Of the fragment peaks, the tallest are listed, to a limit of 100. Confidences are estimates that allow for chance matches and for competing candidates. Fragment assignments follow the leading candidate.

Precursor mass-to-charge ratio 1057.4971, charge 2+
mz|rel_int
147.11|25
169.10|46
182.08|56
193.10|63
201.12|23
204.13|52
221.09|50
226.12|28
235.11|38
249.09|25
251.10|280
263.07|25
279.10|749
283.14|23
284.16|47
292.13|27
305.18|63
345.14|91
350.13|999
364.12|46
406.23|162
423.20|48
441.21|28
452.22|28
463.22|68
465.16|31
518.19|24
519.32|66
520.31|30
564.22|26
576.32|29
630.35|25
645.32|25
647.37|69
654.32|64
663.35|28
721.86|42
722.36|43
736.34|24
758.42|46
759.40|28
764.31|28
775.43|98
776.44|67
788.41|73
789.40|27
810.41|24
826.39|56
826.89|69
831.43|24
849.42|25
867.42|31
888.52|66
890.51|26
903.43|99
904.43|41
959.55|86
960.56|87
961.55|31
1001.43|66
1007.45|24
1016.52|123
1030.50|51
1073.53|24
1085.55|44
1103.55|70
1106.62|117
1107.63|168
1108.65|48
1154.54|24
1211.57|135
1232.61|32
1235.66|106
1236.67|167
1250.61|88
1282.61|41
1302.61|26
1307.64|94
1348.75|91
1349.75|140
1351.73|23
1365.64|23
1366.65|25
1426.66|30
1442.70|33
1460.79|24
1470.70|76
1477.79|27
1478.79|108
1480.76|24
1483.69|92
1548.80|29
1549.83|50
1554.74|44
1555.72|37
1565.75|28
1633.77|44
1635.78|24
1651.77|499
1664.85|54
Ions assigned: 182.08 y1 | 345.14 y2 | 1001.43 y8 | 1211.57 y10 | 1282.61 y11 | 1426.66 y13 | 1483.69 y14 | 1651.77 y16 | 826.39 y16++ | 279.10 b2 | 350.13 b3 | 463.22 b4 | 1250.61 b13 | 1365.64 b14 | 1565.75 b16 | 1633.77 y16-H2O | 1232.61 b13-H2O | 251.10 a2 | 169.10 int. PA | 193.10 int. GY-CO | 221.09 int. GY | 226.12 int. PAG | 235.11 int. YA | 283.14 int. PAGG | 292.13 int. SFG | 441.21 int. PAGGSA | 576.32 int. PLHDI | 663.35 int. PLHDIS | 826.89 y16++ 13C | 1366.65 b14 13C
Match: DYALPAGGSAPLHDISFGYY (confidence 99%)
Formula: C99H136N22O30
Calculated mass: 2112.9793 Da
Share of listed intensity explained: 50%
Cleavages seen: 13 of 19
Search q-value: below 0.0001
Order taken from the database: D1-Y2, P5-A6, G8-S9, P11-L12, I15-S16, F17-G18
Probable second peptide in the scan: VTTM(ox)DAELEFAIQQITTGK/2 at m/z 1056.53, with 147.11 y1 | 201.12 b2 | 204.13 y2 | 305.18 y3 | 406.23 y4 | 519.32 y5 | 764.31 b7 | 775.43 y7 | 888.52 y8 | 959.55 y9 | 1106.62 y10 | 1235.66 y11 | 1348.75 y12 | 1477.79 y13

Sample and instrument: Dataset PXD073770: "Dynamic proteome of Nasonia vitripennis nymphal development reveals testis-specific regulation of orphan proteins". Taxonomy: Nasonia vitripennis. The enzyme used for digestion was trypsin. The spectra were recorded on Q Exactive HF.